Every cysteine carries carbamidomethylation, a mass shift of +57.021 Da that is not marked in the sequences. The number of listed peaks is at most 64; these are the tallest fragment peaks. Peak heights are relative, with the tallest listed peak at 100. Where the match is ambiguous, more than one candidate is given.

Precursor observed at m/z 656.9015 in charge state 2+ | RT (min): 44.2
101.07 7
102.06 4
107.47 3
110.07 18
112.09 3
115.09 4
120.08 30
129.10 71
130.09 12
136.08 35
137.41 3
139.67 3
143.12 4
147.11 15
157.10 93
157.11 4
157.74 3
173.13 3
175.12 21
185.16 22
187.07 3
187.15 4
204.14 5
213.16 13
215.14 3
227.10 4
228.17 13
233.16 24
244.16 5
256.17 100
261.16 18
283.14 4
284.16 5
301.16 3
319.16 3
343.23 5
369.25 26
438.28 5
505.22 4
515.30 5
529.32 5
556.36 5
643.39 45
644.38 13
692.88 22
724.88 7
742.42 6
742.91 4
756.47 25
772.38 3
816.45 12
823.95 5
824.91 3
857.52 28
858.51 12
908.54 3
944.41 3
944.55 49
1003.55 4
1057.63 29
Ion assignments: 112.09 immonium R-NH3; 129.10 a1; 130.09 y1-NH3; 147.11 y1; 157.10 b1; 185.16 VL-CO internal; 187.15 TL-CO internal; 213.16 VL internal; 215.14 TL internal; 228.17 a2; 256.17 b2; 301.16 SGR internal; 343.23 y3; 369.25 b3; 438.28 b4-H2O; 529.32 y10++; 556.36 y5; 643.39 y6; 756.47 y7; 857.52 y8; 944.55 y9; 1057.63 y10
ID: [Carbamyl]-LVLSTLSGRPVK [99%]
Modifications: carbamylation on the N-terminus
Elemental formula: C58H105N17O17
Calculated mass: 1311.7874 Da
Precursor error: +0.8 ppm
Explained intensity: 64%
Protein match: RNA 3'-terminal phosphate cyclase-like protein (RCL1, Q9Y2P8)
Location: 20-31
Stretches of unproven order: G8-R9, P10-V11

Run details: The specimen is from Homo sapiens. The sample: material: lung tissue; clinical group: lung squamous cell carcinoma tumor; method: label-free LC-MS/MS, Q Exactive, basic reversed-phase fractionation; fraction: bRPLC fraction 06. Proteins were subjected to digestion with trypsin. Fragmentation method: HCD.